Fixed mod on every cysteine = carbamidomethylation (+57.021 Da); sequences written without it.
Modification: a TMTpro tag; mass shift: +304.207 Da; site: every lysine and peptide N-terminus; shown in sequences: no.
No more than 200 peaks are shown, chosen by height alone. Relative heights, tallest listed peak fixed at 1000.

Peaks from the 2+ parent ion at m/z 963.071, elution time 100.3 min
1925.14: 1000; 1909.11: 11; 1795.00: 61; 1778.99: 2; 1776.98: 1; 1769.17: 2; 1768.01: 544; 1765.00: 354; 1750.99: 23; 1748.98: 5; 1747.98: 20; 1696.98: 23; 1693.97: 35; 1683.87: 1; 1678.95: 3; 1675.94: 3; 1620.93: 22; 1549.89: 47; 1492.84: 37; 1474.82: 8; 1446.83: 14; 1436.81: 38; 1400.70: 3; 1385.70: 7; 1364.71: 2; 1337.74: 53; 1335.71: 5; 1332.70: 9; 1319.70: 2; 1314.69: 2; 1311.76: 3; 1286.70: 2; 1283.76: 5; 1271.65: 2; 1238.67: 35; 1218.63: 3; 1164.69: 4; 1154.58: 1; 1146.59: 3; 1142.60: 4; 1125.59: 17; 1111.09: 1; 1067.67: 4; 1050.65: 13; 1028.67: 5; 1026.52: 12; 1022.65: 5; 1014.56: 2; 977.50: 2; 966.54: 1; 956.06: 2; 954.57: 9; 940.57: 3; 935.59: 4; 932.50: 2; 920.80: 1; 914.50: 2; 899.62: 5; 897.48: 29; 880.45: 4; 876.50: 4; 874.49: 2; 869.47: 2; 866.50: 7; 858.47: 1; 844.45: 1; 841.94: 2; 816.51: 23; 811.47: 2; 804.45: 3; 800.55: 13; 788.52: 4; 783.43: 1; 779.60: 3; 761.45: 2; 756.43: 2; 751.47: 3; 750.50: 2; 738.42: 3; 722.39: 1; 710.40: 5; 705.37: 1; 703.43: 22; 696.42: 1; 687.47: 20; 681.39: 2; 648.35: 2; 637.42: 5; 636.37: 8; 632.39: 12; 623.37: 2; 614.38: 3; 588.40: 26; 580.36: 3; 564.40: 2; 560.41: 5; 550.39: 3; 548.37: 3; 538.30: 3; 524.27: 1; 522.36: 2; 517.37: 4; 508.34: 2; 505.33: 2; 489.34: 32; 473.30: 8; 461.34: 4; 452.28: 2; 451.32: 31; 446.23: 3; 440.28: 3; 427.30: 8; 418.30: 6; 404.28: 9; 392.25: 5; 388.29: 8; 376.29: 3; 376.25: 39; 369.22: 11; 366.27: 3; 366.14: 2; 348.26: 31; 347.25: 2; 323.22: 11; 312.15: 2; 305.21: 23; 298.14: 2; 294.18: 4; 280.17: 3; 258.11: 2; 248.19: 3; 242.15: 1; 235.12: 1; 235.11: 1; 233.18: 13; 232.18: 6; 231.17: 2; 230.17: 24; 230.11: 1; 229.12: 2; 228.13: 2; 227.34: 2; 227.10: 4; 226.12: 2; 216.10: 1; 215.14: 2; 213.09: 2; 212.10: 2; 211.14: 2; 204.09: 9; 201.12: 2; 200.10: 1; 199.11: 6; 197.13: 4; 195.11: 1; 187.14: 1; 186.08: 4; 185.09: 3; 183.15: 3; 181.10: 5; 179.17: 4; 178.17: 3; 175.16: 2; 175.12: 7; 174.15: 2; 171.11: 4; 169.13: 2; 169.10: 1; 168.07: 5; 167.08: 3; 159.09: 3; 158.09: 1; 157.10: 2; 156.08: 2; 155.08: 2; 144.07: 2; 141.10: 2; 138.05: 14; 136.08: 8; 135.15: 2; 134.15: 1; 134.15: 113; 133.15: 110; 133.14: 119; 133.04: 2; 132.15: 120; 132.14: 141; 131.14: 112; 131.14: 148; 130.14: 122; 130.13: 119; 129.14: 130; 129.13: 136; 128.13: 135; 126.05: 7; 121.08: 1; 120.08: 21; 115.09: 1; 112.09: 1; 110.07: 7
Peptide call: ALVVLVENFYK + a sodium ion in place of a proton (+21.982 Da) (site open) (0.90)
Protein: Protein S100-A16 (S100a16, A6J6N9); Location: 11-21; Species: Rattus norvegicus; Measured neutral mass: 1924.127 Da
Annotated peaks: 451.32: y1, 614.38: y2, 761.45: y3, 1026.52: y5, 1125.59: y6, 1238.67: y7, 1337.74: y8, 1436.81: y9, 1549.89: y10, 376.25: b1, 489.34: b2, 588.40: b3, 687.47: b4, 800.55: b5, 899.62: b6, 1050.65: b7, 1164.69: b8, 1311.76: b9, 1474.82: b10, 858.47: y4-NH3, 710.40: y9-NH3++, 348.26: a1, 461.34: a2, 560.41: a3, 1022.65: a7, 1283.76: a9, 1446.83: a10, 1925.14: precursor, 120.08: imm(F), 136.08: imm(Y), 305.21: cleaved tag, 128.13: tag reporter, 129.13: tag reporter, 129.14: tag reporter, 130.13: tag reporter, 130.14: tag reporter, 131.14: tag reporter, 131.14: tag reporter, 132.14: tag reporter, 132.15: tag reporter, 133.14: tag reporter, 133.15: tag reporter, 134.15: tag reporter, 134.15: tag reporter, 135.15: tag reporter, 121.08: imm(F) M+1

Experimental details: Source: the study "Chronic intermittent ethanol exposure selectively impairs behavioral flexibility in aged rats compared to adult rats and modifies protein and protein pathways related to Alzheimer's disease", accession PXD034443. Sample from Rattus norvegicus. Sample details: material: hippocampus; time: aged (70 weeks old at start); tmt mix: ethanol gavage and water gavage rats; fraction: 23. The proteins underwent trypsin digestion. Source instrument: Q Exactive HF.